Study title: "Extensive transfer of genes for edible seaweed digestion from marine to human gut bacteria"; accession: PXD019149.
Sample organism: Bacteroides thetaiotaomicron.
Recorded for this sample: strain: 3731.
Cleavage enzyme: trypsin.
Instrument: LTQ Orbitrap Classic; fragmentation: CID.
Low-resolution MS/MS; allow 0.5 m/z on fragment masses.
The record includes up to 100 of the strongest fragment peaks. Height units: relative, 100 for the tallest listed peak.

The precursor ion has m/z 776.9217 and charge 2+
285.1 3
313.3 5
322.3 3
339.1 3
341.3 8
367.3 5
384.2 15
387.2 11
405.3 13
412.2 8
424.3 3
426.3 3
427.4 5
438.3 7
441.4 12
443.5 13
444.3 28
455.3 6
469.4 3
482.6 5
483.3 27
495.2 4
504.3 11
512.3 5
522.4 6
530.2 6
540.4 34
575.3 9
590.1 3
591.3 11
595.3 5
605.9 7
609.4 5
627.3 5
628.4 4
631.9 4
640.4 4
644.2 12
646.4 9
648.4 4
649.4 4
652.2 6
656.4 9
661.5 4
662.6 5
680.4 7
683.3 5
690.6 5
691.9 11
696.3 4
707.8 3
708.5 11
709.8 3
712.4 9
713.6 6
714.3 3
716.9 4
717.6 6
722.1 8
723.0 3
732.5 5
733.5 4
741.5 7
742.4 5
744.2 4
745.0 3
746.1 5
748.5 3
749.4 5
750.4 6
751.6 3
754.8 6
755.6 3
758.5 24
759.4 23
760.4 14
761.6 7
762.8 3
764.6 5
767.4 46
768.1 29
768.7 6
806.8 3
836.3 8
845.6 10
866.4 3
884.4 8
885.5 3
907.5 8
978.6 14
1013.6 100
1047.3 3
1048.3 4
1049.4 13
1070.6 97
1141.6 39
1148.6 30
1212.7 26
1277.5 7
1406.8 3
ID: AVAVAAGPAAGAAAVEEK (firm, 99%)
Modifications: none
Mass error: +2.0 ppm
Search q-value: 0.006
Protein: Large ribosomal subunit protein bL12 (rplL, Q8A468)
Residues the ladder does not order: A1-V2, P8-A9, A10-A12
Fragment ions: 405.3 y3; 504.3 y4; 575.3 y5; 646.4 y6; 845.6 y9; 1013.6 y11; 1070.6 y12; 1141.6 y13; 1212.7 y14; 656.4 y15^2; 691.9 y16^2; 341.3 b4; 483.3 b6; 540.4 b7; 708.5 b9; 907.5 b12; 978.6 b13; 1148.6 b15; 1406.8 b17; 387.2 y3-H2O; 522.4 b7-H2O; 313.3 a4; 455.3 a6; 512.3 a7; 609.4 a8; 768.1 precursor-H2O^2